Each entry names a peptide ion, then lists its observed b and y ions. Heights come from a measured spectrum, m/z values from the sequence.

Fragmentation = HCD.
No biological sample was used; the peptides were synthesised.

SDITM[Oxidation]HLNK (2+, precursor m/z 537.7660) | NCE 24
(147.11 | 204) [y1]
(203.07 | 269) [b2]
(261.16 | 404) [y2]
(316.15 | 186) [b3]
(374.24 | 171) [y3]
(380.19 | 102) [y6++]
(417.20 | 130) [b4]
(436.74 | 999) [y7++]
(464.71 | 15) [b8++]
(494.25 | 234) [y8++]
(511.30 | 245) [y4]
(564.23 | 38) [b5]
(658.33 | 289) [y5]
(701.29 | 132) [b6]
(759.38 | 935) [y6]
(814.38 | 286) [b7]
(872.47 | 245) [y7]
(928.42 | 250) [b8]

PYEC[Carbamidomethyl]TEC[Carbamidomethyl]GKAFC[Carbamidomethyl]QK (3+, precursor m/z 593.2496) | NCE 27
(147.11 | 50) [y1]
(261.12 | 234) [b2]
(275.17 | 12) [y2]
(390.17 | 102) [b3]
(419.72 | 31) [y7++]
(435.20 | 58) [y3]
(499.73 | 115) [y8++]
(550.20 | 17) [b4]
(564.25 | 36) [y9++]
(582.27 | 76) [y4]
(598.74 | 31) [b10++]
(614.78 | 79) [y10++]
(653.31 | 178) [y5]
(672.27 | 14) [b11++]
(694.79 | 363) [y11++]
(752.29 | 11) [b12++]
(759.31 | 999) [y12++]
(780.29 | 42) [b6]
(816.32 | 17) [b13++]
(838.42 | 61) [y7]
(840.84 | 831) [y13++]
(998.45 | 49) [y8]
(1127.50 | 14) [y9]
(1228.54 | 10) [y10]

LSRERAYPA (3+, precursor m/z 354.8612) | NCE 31
(187.11 | 166) [y2]
(201.12 | 13) [b2]
(321.69 | 999) [b5++]
(357.21 | 639) [b6++]
(431.73 | 8) [y7++]
(438.74 | 587) [b7++]
(475.25 | 89) [y8++]
(486.27 | 31) [b4]
(487.26 | 32) [b8++]
(642.37 | 9) [b5]
(713.41 | 66) [b6]

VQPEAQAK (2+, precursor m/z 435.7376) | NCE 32
(147.11 | 284) [y1]
(228.13 | 336) [b2]
(322.17 | 121) [y6++]
(346.21 | 80) [y3]
(417.25 | 291) [y4]
(546.29 | 68) [y5]
(643.34 | 999) [y6]

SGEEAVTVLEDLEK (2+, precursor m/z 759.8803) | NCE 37
(145.06 | 719) [b2]
(147.11 | 253) [y1]
(274.10 | 999) [b3]
(276.16 | 348) [y2]
(389.24 | 553) [y3]
(403.15 | 354) [b4]
(474.18 | 444) [b5]
(504.27 | 719) [y4]
(573.25 | 59) [b6]
(633.31 | 524) [y5]
(674.30 | 29) [b7]
(746.39 | 753) [y6]
(773.37 | 6) [b8]
(845.46 | 318) [y7]
(946.51 | 828) [y8]
(1045.58 | 337) [y9]
(1116.61 | 198) [y10]
(1245.66 | 66) [y11]